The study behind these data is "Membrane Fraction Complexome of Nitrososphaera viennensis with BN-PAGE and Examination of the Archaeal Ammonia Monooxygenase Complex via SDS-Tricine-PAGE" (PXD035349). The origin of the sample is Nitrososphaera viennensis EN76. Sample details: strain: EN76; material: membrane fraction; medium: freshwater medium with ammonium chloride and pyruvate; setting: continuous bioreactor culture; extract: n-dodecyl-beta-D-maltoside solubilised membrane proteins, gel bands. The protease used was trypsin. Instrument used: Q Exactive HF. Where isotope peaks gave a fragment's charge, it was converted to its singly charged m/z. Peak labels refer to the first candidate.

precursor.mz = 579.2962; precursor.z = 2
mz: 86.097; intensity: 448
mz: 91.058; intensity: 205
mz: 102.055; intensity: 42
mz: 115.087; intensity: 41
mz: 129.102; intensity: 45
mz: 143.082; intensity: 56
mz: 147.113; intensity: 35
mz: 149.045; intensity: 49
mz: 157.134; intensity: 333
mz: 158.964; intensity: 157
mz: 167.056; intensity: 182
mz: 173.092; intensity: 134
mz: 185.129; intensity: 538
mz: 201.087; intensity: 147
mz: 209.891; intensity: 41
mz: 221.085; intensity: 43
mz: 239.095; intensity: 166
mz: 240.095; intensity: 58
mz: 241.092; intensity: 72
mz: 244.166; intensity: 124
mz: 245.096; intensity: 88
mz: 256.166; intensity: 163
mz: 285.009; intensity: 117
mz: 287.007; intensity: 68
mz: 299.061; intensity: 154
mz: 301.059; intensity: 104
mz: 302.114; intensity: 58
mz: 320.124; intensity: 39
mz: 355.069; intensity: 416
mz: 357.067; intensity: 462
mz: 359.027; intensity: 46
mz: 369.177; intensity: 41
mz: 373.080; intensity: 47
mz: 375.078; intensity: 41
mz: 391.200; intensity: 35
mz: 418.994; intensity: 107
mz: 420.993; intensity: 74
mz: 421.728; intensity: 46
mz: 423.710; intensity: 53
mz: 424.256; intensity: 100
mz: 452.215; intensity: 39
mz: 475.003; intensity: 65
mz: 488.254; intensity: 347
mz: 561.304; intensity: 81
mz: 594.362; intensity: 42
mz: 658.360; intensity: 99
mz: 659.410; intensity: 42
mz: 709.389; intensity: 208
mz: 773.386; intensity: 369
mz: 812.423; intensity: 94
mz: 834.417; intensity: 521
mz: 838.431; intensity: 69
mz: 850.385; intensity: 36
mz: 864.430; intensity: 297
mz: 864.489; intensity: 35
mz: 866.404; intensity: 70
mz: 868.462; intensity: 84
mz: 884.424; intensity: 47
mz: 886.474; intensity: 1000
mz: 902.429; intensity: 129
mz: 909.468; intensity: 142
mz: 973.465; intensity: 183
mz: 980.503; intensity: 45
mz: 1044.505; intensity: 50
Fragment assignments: y1 +K (147.11); y2 +P (244.17); y3 +M[+15.9949] (391.20); y4 +P (488.25); y6 +GL (658.36); y7 +N[+0.9840] (773.39); y8 +E (902.43); y9 +A (973.47); y10 +A (1044.51); b2 +LA (185.13); b3 +A (256.17); y1-18 (129.10); y4-64 (424.26); y6-64 (594.36); y7-64 (709.39); y8-64 (838.43); y8-18 (884.42); y9-64 (909.47); y10-64 (980.50); a2 (157.13); imm L/I (86.10); imm E (102.06)
Plausible peptides:
- LAAEN[+0.9840]GLPM[+15.9949]PK - very strong, 98%
Mods: deamidation on N5 and oxidation on M9; Calculated monoisotopic mass: 1156.5798 Da; Mass error: -1.7 ppm; Share of listed intensity explained: 39%; Cleavages seen: 9 of 10; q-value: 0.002; Source protein: Protease HtpX homolog (htpX, A0A060HL94); Location: 72-82; Organism: Nitrososphaera viennensis; Residues the ladder does not order: G6-L7